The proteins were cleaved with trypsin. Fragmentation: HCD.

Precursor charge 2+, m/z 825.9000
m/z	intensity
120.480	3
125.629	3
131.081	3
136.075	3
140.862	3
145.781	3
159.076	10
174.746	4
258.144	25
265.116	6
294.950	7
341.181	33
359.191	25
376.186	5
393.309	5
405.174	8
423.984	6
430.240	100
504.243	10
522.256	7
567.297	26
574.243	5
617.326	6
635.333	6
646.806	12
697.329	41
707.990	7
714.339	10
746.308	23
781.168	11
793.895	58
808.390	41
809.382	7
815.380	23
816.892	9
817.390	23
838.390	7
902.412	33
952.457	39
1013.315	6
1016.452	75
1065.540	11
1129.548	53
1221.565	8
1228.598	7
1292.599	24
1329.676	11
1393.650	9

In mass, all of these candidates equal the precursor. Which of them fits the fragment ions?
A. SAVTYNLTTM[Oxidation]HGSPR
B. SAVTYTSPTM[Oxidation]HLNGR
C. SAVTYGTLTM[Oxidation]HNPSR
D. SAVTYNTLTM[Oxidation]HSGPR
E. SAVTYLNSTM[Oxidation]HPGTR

SAVTYLNSTM[Oxidation]HPGTR, choice E.

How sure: 99%
Assigned peaks:
| m/z | ion |
|---|---|
| 430.240 | y4 |
| 567.297 | y5 |
| 714.339 | y6 |
| 815.380 | y7 |
| 902.412 | y8 |
| 1016.452 | y9 |
| 1129.548 | y10 |
| 1292.599 | y11 |
| 646.806 | y11^2 |
| 1393.650 | y12 |
| 697.329 | y12^2 |
| 159.076 | b2 |
| 258.144 | b3 |
| 359.191 | b4 |
| 522.256 | b5 |
| 635.333 | b6 |
| 1221.565 | b11 |
| 952.457 | y9-64 |
| 1065.540 | y10-64 |
| 1228.598 | y11-64 |
| 341.181 | b4-18 |
| 504.243 | b5-18 |
| 617.326 | b6-18 |
| 131.081 | a2 |
| 793.895 | p-64^2 |
| 816.892 | p-18^2 |
| 817.390 | p-17^2 |
| 265.116 | internal TY |
| 136.075 | imm. Y |